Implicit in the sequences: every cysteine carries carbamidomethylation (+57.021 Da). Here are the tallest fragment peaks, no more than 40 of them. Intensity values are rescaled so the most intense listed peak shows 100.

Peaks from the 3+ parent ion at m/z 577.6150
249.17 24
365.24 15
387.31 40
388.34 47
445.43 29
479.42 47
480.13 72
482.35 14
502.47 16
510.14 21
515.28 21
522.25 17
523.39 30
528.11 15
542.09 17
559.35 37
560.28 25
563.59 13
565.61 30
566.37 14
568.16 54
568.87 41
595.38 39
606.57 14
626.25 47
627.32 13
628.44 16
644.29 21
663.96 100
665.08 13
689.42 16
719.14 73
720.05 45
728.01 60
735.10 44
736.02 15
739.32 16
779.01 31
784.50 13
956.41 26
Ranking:
1. YLQHWLDMEKPDR | very high
Formula: C78H115N21O22S | Calculated monoisotopic mass: 1729.8246 Da | Mass error: -0.8 ppm | Intensity explained: 39% | Bonds covered: 10 of 12 | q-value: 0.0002 | Observed mass: 1729.823 Da
Fragment assignments:
663.96 → y10++
728.01 → y11++
388.34 → y6++
387.31 → y3
595.38 → y9++
779.01 → b12++
523.39 → y12+++
956.41 → b7
249.17 → a2
515.28 → y4
644.29 → y5
542.09 → b4
502.47 → y8++
784.50 → y12++

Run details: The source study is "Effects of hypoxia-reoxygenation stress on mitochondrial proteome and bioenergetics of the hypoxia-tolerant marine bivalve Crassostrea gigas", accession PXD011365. The sample analysed here came from Magallana gigas. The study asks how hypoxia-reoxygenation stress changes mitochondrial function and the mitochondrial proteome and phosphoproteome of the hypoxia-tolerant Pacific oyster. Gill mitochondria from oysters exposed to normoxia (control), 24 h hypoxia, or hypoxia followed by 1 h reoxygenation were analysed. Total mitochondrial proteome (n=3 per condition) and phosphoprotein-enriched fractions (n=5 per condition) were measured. Conditions of this sample: material: gill mitochondria; extract: phosphoprotein-enriched mitochondrial proteins. The enzyme used for digestion was trypsin. Fragment m/z values are accurate only to about 0.5.